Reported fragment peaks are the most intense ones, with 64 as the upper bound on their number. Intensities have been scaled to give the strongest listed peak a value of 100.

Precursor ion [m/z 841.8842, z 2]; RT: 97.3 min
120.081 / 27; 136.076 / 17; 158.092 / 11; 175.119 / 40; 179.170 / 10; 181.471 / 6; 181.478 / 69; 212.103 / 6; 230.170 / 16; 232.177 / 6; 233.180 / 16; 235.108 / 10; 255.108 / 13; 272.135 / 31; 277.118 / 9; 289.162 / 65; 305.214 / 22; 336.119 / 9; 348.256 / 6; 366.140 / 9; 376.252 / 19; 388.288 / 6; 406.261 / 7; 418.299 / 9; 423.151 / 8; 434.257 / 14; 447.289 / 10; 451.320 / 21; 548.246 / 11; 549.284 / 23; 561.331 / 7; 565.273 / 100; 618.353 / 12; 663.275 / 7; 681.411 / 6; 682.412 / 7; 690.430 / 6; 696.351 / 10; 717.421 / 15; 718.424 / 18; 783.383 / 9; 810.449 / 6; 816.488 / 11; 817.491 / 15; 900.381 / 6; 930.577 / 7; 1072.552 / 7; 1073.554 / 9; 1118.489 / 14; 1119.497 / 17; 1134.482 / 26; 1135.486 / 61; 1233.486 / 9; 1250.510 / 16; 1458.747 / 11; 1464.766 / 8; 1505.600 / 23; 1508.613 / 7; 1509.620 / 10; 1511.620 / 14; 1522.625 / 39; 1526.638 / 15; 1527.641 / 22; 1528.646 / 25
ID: (tmtpro)-EDFSGYDFENR, 99%
Precursor mass error: -0.4 ppm
Explained intensity: 43%
Bonds covered: 7 of 10
Measured neutral mass: 1681.754 Da
Peak labels: 120.08: imm. F | 136.08: imm. Y | 158.09: y1-NH3 | 175.12: y1 | 272.14: y2-NH3 | 289.16: y2 | 305.21: tag ion | 336.12: internal GYD | 406.26: a1 | 423.15: internal SGYD | 434.26: b1 | 548.25: y4-NH3 | 549.28: b2 | 565.27: y4 | 663.28: y5-NH3 | 696.35: b3 | 783.38: b4 | 900.38: y7 | 1118.49: b7 | 1119.50: b7 iso1 | 1134.48: y9

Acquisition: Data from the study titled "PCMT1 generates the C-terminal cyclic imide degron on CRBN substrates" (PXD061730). The study covers Homo sapiens and Mus musculus. Sample details: run type: fraction series; material: hippocampus; tmt channels: wild type and Crbn knockout mice (4 each); fraction: 10. The peptides come from proteins digested with trypsin. Spectra were acquired by HCD fragmentation; the instrument was Orbitrap Eclipse.